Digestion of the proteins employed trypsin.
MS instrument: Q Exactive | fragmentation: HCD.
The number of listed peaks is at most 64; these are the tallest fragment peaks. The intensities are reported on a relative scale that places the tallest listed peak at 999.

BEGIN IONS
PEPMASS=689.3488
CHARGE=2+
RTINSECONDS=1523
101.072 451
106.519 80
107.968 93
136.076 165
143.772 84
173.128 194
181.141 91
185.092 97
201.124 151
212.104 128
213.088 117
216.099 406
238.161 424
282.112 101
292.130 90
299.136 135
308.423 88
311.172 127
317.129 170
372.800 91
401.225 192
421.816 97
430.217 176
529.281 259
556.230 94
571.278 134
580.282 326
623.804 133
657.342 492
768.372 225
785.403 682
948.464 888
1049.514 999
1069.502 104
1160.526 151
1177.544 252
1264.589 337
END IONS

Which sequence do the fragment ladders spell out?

The precursor ion at m/z 689.3488 carries charge 2+, so its neutral mass is 1376.683 Da.

In the y series, reading runs from the C-terminus and begins at water plus a proton (19.018):
y1 181.141: +162.123 = R(+6.02)
y2 238.161: +57.020 = G
y3 401.225: +163.064 = Y
y4 529.281: +128.056 = Q
y5 657.342: +128.061 = Q
y6 785.403: +128.061 = Q
y7 948.464: +163.061 = Y
y8 1049.514: +101.050 = T
Final y -> MH+: 328.18 = unidentified residues

Combined: (328.18 Da)TYQQQYGR(+6). These steps give only the mass of each gap.

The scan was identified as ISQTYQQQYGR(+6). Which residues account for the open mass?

328.18 = ISQ (calculated 328.175)
The peptide's calculated mass is 1376.678 Da.

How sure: very strong, 99%
Explained peaks: 181.141 y1, 238.161 y2, 401.225 y3, 529.281 y4, 657.342 y5, 785.403 y6, 948.464 y7, 1049.514 y8, 201.124 b2, 768.372 y6-NH3, 580.282 y9-H2O^2, 623.804 y10-H2O^2, 311.172 b3-H2O, 173.128 a2, 216.099 internal SQ, 292.130 internal YQ, 101.072 Imm-Q, 136.076 Imm-Y